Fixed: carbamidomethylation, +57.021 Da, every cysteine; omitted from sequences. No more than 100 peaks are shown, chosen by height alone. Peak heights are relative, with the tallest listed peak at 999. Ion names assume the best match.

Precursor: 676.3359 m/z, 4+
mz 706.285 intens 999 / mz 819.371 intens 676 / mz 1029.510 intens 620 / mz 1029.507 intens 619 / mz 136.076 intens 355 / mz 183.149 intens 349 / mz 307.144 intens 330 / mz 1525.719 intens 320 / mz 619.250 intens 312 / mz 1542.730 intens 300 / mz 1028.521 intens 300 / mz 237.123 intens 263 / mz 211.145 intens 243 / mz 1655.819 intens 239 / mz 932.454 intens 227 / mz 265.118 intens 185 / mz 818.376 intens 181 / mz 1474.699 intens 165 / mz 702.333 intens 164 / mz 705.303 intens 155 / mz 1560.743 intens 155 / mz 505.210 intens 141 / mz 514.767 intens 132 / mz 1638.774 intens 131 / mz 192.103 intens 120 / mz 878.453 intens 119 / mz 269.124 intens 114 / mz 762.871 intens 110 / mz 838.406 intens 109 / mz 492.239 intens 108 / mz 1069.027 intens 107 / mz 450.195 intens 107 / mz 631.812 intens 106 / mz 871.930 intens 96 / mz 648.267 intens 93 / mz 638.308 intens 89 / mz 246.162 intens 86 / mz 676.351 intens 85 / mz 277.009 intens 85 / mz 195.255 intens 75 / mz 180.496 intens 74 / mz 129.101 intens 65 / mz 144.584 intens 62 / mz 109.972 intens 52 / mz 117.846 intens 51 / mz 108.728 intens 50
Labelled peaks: y2 (307.144), y4 (505.210), y5 (619.250), y6 (706.285), y7 (819.371), y8 (932.454), y9 (1029.507), b2 (265.118), b4 (450.195), b14 (1560.743), y1-H2O (129.101), b6-NH3 (648.267), b14-H2O (1542.730), b15-H2O (1655.819), a2 (237.123), internal LP-CO (183.149), internal LP (211.145), Imm-Y (136.076)
Proposed peptides:
1. YTNANTPDRLQQASLPLLSNTN[-17.0265]CK 35%
2. YTNANTPDRLQQASLPLLSN[-17.0265]TNCK 5%
The site of the modification is ambiguous.

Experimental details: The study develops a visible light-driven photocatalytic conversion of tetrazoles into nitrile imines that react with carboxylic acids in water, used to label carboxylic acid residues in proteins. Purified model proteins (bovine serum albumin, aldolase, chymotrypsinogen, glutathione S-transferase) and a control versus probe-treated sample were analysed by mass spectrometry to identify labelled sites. For digestion, trypsin was used. Fragmentation used: HCD.